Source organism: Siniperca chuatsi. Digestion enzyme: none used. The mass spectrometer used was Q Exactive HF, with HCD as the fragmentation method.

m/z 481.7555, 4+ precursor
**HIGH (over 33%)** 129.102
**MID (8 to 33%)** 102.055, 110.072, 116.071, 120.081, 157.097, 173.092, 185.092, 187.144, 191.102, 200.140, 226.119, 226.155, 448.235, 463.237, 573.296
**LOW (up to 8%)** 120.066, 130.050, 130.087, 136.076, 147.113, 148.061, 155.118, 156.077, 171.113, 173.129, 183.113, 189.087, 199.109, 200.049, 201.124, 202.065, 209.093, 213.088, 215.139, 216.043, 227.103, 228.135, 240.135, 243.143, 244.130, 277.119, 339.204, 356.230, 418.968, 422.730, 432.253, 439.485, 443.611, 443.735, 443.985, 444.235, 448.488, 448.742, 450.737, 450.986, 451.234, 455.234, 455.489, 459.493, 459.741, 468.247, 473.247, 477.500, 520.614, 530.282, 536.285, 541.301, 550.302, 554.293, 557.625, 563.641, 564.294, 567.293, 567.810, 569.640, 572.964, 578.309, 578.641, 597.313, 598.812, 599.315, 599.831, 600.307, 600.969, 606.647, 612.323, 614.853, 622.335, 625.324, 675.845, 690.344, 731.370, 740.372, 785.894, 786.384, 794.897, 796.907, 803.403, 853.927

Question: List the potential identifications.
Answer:
* KNIEDKADRKKMFETA 0.99

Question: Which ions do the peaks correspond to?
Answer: 102.06 imm. E | 120.08 imm. F | 173.09 y2-H2O | 191.10 y2 | 226.12 b2-NH3 | 243.14 b2 | 339.20 b3-NH3 | 356.23 b3 | 468.25 b4-NH3 | 477.50 prec-NH3⁴⁺ | 554.29 y9-H2O²⁺ | 578.64 b14³⁺ | 598.81 y10²⁺ | 599.32 y15³⁺ | 599.83 b10²⁺ | 600.31 b5 | 612.32 b15³⁺

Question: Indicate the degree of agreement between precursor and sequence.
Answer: By calculation the m/z is 481.7544, which means an error of +2.3 ppm.